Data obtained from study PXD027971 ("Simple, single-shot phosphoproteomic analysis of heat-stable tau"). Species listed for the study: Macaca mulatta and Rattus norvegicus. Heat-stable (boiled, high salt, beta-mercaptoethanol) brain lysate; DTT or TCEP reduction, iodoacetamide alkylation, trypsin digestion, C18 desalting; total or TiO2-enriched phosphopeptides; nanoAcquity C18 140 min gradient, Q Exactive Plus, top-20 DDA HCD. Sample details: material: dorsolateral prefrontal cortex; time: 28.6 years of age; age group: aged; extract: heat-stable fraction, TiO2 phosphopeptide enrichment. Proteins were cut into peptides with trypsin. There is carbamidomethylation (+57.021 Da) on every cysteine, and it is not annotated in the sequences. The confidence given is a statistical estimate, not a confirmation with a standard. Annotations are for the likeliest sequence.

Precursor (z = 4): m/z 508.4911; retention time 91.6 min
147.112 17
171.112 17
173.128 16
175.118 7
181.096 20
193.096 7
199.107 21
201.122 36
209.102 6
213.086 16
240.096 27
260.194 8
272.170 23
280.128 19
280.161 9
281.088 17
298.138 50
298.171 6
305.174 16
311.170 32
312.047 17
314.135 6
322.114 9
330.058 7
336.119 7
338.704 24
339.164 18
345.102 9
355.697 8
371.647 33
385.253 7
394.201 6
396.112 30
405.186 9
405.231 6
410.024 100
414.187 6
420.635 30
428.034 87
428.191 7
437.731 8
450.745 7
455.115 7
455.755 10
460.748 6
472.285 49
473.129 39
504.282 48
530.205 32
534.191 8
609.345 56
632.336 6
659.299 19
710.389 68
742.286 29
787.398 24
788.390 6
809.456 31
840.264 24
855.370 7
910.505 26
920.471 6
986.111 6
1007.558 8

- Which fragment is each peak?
  175.118 y1 +R | 272.170 y2 +P | 385.253 y3 +L | 472.285 y4 +S | 609.345 y5 +H | 305.174 y5^2+ | 710.389 y6 +T | 355.697 y6^2+ | 809.456 y7 +V | 405.231 y7^2+ | 910.505 y8 +T | 455.755 y8^2+ | 1007.558 y9 +P | 504.282 y9^2+ | 209.102 b2 +AH | 840.264 b7 | 420.635 b7^2+ | 530.205 b5-H3PO4 | 314.135 b6-H3PO4^2+ | 742.286 b7-H3PO4 | 371.647 b7-H3PO4^2+ | 855.370 b8-H3PO4 | 428.191 b8-H3PO4^2+ | 171.112 internal-PT-CO | 173.128 internal-TV-CO | 181.096 internal-PT-H2O | 199.107 internal-PT | 201.122 internal-TV | 213.086 internal-PD

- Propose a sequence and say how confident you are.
  AHHDS[Phospho]PDLAPTVTHSLPR
Certainty: near certain

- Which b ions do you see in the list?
  b2 and b7.

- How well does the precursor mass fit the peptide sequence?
  We calculate m/z 508.4916, so the error is -0.9 ppm.

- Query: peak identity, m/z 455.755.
  m/z: 455.755 | Ion: y8^2+ | Description: the last 8 residues (TVTHSLPR), charge 2+

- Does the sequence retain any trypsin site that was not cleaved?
  There are none.